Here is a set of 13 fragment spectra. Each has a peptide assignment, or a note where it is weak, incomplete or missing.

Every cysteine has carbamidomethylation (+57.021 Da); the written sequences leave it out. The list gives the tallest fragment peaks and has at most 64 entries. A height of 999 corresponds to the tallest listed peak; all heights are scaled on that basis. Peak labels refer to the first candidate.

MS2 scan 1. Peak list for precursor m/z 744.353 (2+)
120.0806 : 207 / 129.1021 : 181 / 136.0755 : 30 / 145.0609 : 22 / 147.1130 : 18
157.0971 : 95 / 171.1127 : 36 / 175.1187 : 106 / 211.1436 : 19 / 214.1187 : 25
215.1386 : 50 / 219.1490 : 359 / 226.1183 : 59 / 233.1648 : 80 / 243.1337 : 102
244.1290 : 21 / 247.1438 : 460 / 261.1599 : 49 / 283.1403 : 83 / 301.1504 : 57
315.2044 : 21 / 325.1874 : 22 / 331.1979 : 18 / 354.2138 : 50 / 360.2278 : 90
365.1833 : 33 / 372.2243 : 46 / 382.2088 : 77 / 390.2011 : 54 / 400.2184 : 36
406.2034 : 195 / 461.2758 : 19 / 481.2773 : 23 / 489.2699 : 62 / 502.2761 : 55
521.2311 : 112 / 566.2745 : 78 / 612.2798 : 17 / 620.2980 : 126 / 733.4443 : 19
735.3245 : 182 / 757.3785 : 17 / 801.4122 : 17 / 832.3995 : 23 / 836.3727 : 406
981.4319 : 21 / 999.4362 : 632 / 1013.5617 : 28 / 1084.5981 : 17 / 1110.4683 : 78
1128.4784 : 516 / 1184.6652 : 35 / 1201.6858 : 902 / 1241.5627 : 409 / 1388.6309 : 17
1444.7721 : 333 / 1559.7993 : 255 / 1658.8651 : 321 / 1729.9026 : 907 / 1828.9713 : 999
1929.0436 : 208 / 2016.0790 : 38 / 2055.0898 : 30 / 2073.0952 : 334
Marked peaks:
175.1187	y1
406.2034	y4
521.2311	y5
620.2980	y6
735.3245	y7
836.3727	y8
999.4362	y9
1128.4784	y10
1241.5627	y11
1388.6309	y12
247.1438	b2
360.2278	b3
489.2699	b4
981.4319	y9-H2O
1110.4683	y10-H2O
612.2798	y11-H2O(2+)
219.1490	a2
461.2758	a4
145.0609	int. GS
215.1386	int. LE-CO
233.1648	int. FL-CO
243.1337	int. LE
261.1599	int. FL
390.2011	int. FLE
120.0806	immonium F
136.0755	immonium Y
Ranked matches: {"VFLEYTDVDGSSR": "favoured"}
Observed mass: 1486.691 Da

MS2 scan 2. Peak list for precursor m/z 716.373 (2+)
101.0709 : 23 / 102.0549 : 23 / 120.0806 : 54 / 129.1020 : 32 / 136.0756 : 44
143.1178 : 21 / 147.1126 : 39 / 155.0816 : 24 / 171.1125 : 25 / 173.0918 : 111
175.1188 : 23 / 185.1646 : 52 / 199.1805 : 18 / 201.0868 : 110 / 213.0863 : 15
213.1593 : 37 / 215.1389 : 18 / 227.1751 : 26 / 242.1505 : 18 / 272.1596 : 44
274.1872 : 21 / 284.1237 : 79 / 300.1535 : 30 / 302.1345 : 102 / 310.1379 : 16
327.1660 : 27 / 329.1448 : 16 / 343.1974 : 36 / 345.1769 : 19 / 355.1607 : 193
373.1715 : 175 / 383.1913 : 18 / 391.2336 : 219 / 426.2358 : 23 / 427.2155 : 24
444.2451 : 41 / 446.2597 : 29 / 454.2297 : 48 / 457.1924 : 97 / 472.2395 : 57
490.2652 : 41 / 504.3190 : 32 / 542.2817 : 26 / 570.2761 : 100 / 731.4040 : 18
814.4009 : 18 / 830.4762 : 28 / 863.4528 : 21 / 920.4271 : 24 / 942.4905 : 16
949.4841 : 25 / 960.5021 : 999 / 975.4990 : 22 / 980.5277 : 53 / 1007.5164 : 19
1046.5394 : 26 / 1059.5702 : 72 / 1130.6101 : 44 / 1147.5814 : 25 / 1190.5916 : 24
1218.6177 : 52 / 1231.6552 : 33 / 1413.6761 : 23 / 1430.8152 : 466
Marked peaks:
147.1126	y1
391.2336	y3
504.3190	y4
863.4528	y7
960.5021	y8
1059.5702	y9
1130.6101	y10
1231.6552	y11
201.0868	b2
302.1345	b3
373.1715	b4
472.2395	b5
129.1020	y1-H2O
942.4905	y8-H2O
284.1237	b3-H2O
355.1607	b4-H2O
454.2297	b5-H2O
173.0918	a2
345.1769	a4
444.2451	a5
143.1178	int. AV-CO
171.1125	int. AV
272.1596	int. TAV
427.2155	int. VPTE
457.1924	int. PTEE
570.2761	int. PTEEI
102.0549	immonium E
120.0806	immonium F
Ranked matches: {"AETAVPTEEIPFK": "secure"}
PTMs: none
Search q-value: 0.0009
Observed mass: 1430.731 Da

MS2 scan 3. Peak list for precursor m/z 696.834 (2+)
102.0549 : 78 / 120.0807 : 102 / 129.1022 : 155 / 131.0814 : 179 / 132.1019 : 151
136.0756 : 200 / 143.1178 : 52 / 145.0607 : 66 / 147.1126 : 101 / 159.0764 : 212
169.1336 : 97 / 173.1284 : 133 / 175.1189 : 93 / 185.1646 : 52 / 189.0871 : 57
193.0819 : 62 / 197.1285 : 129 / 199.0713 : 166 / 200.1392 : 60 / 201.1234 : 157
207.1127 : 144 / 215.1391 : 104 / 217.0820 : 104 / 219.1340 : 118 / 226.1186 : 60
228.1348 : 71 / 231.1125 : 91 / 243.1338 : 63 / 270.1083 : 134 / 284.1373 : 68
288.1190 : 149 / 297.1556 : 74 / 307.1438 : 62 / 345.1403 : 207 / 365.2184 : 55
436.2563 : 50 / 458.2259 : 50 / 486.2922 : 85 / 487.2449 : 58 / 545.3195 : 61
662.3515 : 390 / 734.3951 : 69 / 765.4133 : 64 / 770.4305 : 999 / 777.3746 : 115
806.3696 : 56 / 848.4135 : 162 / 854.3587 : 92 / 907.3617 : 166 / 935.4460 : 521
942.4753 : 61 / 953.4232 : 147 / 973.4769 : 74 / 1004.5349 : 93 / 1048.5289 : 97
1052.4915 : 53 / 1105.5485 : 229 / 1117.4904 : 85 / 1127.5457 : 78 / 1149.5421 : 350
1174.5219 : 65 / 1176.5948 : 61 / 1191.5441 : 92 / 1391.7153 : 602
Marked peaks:
132.1019	y1
219.1340	y2
486.2922	y5
942.4753	y9
159.0764	b2
288.1190	b3
907.3617	b8
1117.4904	b10
1174.5219	b11
201.1234	y2-H2O
270.1083	b3-H2O
131.0814	a2
102.0549	immonium E
136.0756	immonium Y
Ranked matches: {"SAEYM[Oxidation]THAPLGSL": "probable"}
PTMs: oxidation on M5
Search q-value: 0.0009
Observed mass: 1391.653 Da

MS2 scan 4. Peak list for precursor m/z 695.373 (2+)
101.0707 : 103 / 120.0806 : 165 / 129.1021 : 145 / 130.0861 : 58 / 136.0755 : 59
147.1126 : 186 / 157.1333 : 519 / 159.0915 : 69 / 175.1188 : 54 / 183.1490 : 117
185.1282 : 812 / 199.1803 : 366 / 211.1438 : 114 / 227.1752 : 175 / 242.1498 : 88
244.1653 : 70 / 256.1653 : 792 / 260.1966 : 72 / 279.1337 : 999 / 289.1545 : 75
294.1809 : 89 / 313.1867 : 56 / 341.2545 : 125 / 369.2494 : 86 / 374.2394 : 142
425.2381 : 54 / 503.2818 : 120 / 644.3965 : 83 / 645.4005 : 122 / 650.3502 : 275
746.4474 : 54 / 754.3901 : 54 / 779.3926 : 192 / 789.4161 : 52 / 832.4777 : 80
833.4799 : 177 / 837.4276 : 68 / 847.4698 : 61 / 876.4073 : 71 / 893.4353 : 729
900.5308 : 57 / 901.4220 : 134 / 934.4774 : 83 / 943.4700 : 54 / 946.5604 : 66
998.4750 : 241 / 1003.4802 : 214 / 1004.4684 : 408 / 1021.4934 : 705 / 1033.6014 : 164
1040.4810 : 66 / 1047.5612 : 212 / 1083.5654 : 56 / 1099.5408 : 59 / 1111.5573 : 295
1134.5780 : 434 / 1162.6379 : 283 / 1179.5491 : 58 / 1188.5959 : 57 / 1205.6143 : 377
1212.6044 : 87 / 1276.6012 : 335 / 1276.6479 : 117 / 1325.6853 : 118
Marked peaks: nothing assigned
Ranked matches: unassigned
Observed mass: 1388.731 Da

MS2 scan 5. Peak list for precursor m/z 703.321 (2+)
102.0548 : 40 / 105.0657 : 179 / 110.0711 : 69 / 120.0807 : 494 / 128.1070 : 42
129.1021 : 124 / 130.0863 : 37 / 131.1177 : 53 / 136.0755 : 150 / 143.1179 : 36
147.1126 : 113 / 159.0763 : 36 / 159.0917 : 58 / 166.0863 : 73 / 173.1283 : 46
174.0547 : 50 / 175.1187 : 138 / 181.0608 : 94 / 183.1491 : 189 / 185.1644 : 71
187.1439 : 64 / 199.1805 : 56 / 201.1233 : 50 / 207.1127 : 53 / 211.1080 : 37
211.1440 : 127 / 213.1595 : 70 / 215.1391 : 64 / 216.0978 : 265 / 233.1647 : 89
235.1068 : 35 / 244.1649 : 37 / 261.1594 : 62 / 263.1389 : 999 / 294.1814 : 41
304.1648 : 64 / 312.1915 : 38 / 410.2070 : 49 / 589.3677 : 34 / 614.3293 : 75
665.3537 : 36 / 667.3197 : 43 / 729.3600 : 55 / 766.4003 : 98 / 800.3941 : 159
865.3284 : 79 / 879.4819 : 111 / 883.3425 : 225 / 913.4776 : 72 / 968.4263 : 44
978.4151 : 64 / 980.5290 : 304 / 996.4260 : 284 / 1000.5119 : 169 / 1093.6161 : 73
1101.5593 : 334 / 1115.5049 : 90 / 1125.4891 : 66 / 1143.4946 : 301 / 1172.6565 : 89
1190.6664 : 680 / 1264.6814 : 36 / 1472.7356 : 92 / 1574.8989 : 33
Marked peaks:
166.0863	y1
263.1389	y2
410.2070	y3
883.3425	b8
996.4260	b9
1143.4946	b10
865.3284	b8-H2O
978.4151	b9-H2O
1125.4891	b10-H2O
102.0548	a1
215.1391	a2
968.4263	a9
1115.5049	a10
110.0711	immonium H
120.0807	immonium F
Ranked matches: {"ELEHSGDDIFPF": "uncertain"}
Observed mass: 1404.627 Da

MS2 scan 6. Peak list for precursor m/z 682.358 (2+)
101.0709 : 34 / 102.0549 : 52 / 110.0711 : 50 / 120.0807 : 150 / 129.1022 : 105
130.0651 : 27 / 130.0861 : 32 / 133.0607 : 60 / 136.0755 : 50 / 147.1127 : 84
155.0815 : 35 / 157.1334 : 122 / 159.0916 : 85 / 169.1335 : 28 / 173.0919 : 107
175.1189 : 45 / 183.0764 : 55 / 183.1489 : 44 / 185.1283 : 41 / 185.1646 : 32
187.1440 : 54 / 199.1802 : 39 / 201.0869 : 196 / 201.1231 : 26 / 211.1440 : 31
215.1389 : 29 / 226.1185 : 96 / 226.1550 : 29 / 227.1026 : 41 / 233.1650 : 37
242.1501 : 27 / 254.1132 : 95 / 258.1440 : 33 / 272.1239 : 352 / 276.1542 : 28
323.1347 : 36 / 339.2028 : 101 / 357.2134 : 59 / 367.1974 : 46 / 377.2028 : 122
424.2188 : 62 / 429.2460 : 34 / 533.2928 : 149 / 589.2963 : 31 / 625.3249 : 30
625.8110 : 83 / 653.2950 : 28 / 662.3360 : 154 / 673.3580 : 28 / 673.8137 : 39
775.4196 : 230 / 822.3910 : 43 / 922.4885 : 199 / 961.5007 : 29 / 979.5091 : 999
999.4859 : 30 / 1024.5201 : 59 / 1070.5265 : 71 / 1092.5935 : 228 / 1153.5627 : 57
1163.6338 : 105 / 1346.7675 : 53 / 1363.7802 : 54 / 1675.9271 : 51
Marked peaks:
147.1127	y1
1024.5201	y8
1153.5627	y9
625.8110	y10(2+)
211.1440	b2
129.1022	y1-H2O
130.0861	y1-NH3
258.1440	y2-NH3
183.1489	a2
101.0709	immonium Q
102.0549	immonium E
120.0807	immonium F
Ranked matches: {"LPEFNLNFNQK": "uncertain"}
Observed mass: 1362.701 Da

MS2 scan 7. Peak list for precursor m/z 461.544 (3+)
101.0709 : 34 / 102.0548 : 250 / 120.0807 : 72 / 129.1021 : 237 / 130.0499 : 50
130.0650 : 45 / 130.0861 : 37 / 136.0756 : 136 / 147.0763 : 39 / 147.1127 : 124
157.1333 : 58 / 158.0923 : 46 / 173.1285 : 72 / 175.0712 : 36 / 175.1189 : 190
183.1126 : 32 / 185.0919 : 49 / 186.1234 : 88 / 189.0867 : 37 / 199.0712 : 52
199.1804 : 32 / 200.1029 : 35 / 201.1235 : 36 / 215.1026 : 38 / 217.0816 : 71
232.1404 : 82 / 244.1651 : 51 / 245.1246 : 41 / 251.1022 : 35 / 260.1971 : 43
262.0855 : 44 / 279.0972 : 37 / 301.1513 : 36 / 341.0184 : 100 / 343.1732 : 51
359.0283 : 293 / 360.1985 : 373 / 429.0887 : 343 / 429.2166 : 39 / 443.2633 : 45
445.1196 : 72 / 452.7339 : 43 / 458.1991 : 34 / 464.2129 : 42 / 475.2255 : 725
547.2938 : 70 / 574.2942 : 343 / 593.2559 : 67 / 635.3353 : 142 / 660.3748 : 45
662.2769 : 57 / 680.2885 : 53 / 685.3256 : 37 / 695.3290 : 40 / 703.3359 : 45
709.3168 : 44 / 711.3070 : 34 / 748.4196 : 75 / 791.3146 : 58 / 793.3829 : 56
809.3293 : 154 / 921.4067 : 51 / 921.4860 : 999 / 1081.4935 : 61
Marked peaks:
175.1189	y1
232.1404	y2
360.1985	y3
475.2255	y4
574.2942	y5
703.3359	y6
186.1234	b2
301.1513	b3
464.2129	b4
593.2559	b5
680.2885	b6
809.3293	b7
158.0923	y1-NH3
343.1732	y3-NH3
458.1991	y4-NH3
685.3256	y6-H2O
662.2769	b6-H2O
791.3146	b7-H2O
101.0709	immonium Q
102.0548	immonium E
136.0756	immonium Y
Ranked matches: {"GKDYESEVDQGR": "favoured"}
Observed mass: 1381.610 Da

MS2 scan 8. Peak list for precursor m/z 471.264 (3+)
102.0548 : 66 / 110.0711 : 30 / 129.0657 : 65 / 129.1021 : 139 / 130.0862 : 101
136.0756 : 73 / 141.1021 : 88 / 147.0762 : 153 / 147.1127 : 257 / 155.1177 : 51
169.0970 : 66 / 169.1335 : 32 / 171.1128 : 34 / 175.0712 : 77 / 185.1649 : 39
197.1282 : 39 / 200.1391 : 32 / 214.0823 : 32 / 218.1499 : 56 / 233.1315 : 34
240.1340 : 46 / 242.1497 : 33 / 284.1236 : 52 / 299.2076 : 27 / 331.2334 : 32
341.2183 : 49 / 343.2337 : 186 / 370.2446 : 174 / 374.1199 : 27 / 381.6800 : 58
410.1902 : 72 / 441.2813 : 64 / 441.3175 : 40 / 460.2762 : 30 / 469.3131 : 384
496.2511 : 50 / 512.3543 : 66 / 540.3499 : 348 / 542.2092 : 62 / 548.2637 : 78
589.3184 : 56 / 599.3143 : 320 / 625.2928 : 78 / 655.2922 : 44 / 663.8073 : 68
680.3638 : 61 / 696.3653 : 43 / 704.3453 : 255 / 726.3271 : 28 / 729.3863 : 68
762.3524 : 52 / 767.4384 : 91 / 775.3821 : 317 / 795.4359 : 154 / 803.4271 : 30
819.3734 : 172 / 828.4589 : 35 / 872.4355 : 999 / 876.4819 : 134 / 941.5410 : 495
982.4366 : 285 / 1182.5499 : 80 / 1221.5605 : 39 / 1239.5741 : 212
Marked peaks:
147.1127	y1
218.1499	y2
331.2334	y3
460.2762	y4
589.3184	y5
704.3453	y6
775.3821	y7
872.4355	y8
200.1391	b2
299.2076	b3
370.2446	b4
469.3131	b5
540.3499	b6
129.1021	y1-H2O
130.0862	y1-NH3
141.1021	b3-H2O(2+)
441.3175	a5
512.3543	a6
169.0970	int. AP
171.1128	int. AV
240.1340	int. APA
242.1497	int. AVA
284.1236	int. PAD
341.2183	int. AVAV
374.1199	int. DEE
542.2092	int. PADEE
655.2922	int. PADEEL
102.0548	immonium E
Ranked matches: {"KAVAVAPADEELAK": "favoured"}
Observed mass: 1410.770 Da

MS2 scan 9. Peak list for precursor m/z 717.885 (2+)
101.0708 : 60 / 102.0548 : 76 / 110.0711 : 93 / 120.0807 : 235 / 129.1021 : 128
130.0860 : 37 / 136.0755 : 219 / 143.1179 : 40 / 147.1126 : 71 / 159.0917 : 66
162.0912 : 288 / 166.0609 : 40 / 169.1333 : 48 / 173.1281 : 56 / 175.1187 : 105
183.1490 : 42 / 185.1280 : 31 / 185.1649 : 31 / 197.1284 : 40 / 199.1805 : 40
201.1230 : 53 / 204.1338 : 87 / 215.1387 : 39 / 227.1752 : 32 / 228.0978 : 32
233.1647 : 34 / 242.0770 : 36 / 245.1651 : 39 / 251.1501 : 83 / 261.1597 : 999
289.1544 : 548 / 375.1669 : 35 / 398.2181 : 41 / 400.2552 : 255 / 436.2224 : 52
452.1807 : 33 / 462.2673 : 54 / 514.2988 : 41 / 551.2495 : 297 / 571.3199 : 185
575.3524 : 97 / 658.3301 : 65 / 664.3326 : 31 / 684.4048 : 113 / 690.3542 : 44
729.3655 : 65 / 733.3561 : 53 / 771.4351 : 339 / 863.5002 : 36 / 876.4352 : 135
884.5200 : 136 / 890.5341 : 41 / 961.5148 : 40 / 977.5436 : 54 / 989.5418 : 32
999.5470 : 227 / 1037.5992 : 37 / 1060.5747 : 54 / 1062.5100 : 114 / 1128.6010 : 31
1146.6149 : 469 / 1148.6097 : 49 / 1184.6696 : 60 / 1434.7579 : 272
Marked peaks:
147.1126	y1
204.1338	y2
400.2552	y4
514.2988	y5
571.3199	y6
684.4048	y7
771.4351	y8
884.5200	y9
999.5470	y10
1146.6149	y11
289.1544	b2
436.2224	b3
551.2495	b4
664.3326	b5
129.1021	y1-H2O
130.0860	y1-NH3
1128.6010	y11-H2O
733.3561	b6-H2O
261.1597	a2
1434.7579	precursor
169.1333	int. PV-CO
173.1281	int. IS-CO
197.1284	int. PV
201.1230	int. IS
120.0807	immonium F
136.0755	immonium Y
Ranked matches: {"[Delta:H(2)C(2)]-VYFDISIGNPVGK": "favoured"}
Observed mass: 1433.755 Da

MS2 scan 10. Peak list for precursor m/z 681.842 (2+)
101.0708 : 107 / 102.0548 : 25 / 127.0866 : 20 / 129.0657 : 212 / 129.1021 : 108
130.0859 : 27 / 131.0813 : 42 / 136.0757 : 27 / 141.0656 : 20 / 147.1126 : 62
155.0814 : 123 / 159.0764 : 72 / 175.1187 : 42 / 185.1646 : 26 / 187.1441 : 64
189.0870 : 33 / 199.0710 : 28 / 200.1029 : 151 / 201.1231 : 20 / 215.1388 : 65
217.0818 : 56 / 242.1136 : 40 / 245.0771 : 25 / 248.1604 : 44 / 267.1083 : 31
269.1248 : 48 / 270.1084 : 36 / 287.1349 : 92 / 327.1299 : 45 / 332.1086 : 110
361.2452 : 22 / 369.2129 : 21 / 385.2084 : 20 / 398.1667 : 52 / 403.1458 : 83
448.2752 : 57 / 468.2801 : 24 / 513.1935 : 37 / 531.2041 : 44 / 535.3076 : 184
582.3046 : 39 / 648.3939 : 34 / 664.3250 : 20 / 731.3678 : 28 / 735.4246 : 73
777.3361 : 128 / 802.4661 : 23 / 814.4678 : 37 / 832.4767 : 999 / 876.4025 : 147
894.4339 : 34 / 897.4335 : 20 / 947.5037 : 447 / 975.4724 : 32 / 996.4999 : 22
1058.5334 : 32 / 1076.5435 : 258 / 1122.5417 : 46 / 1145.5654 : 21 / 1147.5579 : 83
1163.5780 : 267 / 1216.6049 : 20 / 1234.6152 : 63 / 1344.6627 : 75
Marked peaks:
147.1126	y1
248.1604	y2
361.2452	y3
448.2752	y4
535.3076	y5
648.3939	y6
735.4246	y7
832.4767	y8
947.5037	y9
1076.5435	y10
1163.5780	y11
200.1029	b3
287.1349	b4
531.2041	b6
129.1021	y1-H2O
130.0859	y1-NH3
814.4678	y8-H2O
1058.5334	y10-H2O
1145.5654	y11-H2O
269.1248	b4-H2O
398.1667	b5-H2O
513.1935	b6-H2O
101.0708	int. AG-CO
129.0657	int. AG
187.1441	int. LT-CO
189.0870	int. SE-CO
199.0710	int. SE-H2O
201.1231	int. SI
215.1388	int. LT
217.0818	int. SE
245.0771	int. ED
332.1086	int. SED
385.2084	int. PSIS
102.0548	immonium E
Ranked matches: {"AAGSEDPSISSLTK": "uncertain", "AGASEDPSISSLTK": "outside chance"}
The peaks leave doubt about the order of one residue pair.
Observed mass: 1361.669 Da

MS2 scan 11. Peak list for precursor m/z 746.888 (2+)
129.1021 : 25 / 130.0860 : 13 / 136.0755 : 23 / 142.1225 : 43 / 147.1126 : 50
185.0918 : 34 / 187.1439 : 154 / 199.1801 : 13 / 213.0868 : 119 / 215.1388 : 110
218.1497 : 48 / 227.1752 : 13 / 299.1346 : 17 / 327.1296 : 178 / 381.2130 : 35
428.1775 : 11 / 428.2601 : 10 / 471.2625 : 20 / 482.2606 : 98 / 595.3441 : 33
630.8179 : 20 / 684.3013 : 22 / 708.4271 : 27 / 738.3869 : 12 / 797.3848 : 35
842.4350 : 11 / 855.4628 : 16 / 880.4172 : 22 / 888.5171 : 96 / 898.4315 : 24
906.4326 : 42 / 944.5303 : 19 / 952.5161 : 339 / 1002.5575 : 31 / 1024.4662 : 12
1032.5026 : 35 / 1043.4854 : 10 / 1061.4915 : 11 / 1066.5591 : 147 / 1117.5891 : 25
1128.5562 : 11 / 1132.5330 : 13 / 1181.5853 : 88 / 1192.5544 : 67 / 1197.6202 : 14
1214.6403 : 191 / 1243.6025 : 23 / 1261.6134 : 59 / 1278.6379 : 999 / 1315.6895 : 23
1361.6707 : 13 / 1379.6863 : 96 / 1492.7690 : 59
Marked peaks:
147.1126	y1
218.1497	y2
381.2130	y3
482.2606	y4
595.3441	y5
708.4271	y6
855.4628	y7
952.5161	y8
1066.5591	y9
1181.5853	y10
1278.6379	y11
1379.6863	y12
215.1388	b2
898.4315	b8
129.1021	y1-H2O
130.0860	y1-NH3
888.5171	y8-CH4SO
1002.5575	y9-CH4SO
1117.5891	y10-CH4SO
1214.6403	y11-CH4SO
1261.6134	y11-NH3
630.8179	y11-H2O(2+)
1315.6895	y12-CH4SO
1361.6707	y12-H2O
880.4172	b8-H2O
187.1439	a2
1492.7690	precursor
185.0918	int. PD-CO
199.1801	int. LI-CO
213.0868	int. PD
227.1752	int. LI
327.1296	int. PDN
428.1775	int. TPDN
471.2625	int. PM[Oxidation]LI
684.3013	int. PDNPM[Oxidation]L
136.0755	immonium Y
Ranked matches: {"ITPDNPM[Oxidation]LITYAK": "favoured"}
Observed mass: 1491.761 Da

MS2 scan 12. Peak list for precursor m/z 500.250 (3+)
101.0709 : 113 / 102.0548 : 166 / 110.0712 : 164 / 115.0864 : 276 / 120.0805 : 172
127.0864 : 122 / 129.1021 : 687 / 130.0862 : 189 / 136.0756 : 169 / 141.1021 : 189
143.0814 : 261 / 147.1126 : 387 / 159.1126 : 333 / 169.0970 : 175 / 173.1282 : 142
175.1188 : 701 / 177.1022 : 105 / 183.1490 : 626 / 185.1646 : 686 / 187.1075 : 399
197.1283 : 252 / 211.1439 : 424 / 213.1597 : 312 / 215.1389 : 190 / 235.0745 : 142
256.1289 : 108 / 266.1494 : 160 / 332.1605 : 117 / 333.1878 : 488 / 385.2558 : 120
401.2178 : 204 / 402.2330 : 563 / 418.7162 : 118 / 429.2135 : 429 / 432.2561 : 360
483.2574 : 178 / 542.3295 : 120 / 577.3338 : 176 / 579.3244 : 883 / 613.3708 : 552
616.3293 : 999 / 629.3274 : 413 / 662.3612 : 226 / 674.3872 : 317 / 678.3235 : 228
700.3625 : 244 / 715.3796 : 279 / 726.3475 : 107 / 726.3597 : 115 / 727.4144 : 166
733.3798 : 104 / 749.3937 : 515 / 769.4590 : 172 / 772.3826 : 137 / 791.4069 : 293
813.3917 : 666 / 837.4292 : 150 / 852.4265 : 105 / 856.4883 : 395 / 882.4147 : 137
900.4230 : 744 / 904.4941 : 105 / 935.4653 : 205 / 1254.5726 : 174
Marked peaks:
147.1126	y1
813.3917	y8
900.4230	y9
129.1021	y1-H2O
130.0862	y1-NH3
187.1075	y2-NH3
882.4147	y9-H2O
211.1439	b2-NH3
101.0709	immonium Q
102.0548	immonium E
110.0712	immonium H
Ranked matches: {"KVSGPESVHGMGQGK with an M+1 precursor": "outside chance", "LTFWDPQGM[Oxidation]IFK": "outside chance", "KVSGPESVHGMGQ[Deamidated]GK": "outside chance"}
Observed mass: 1497.728 Da (M+1 peak)

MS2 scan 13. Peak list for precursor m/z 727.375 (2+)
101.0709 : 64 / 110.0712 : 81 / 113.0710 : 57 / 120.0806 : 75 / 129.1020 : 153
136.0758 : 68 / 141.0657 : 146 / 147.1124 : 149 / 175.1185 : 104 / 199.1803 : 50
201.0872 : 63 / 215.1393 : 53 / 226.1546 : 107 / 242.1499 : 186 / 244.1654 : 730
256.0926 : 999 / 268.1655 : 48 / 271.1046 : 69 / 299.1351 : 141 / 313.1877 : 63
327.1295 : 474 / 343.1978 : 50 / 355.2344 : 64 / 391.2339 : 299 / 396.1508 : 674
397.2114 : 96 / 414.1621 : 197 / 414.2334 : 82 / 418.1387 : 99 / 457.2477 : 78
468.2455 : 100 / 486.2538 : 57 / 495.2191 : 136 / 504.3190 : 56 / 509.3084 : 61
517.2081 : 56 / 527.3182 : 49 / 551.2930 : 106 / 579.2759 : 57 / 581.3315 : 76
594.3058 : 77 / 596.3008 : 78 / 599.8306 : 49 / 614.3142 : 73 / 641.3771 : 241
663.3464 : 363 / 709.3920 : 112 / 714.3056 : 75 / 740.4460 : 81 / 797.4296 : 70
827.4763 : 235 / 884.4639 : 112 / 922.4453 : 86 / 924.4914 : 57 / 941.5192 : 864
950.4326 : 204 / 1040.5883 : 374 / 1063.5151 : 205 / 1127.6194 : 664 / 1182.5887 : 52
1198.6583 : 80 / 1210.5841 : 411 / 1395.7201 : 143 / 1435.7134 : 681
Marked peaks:
147.1124	y1
244.1654	y2
391.2339	y3
504.3190	y4
641.3771	y5
740.4460	y6
827.4763	y7
941.5192	y8
1040.5883	y9
1127.6194	y10
1198.6583	y11
599.8306	y11(2+)
141.0657	b2
256.0926	b3
327.1295	b4
414.1621	b5
714.3056	b8
950.4326	b10
1063.5151	b11
1210.5841	b12
129.1020	y1-H2O
226.1546	y2-H2O
924.4914	y8-NH3
396.1508	b5-H2O
495.2191	b6-H2O
113.0710	a2
299.1351	a4
1182.5887	a12
110.0712	immonium H
120.0806	immonium F
Ranked matches: {"[Delta:H(2)C(2)]-GGDASVNSVHLFPK": "probable"}
PTMs: an acetaldehyde adduct on the N-terminus
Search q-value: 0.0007
Observed mass: 1452.735 Da

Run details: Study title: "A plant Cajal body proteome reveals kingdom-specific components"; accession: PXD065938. The biological source of the sample is Nicotiana benthamiana. Digestion was done with trypsin. These are deconvoluted peaks, so an ion of higher charge, the precursor included, can appear at its 1+ m/z.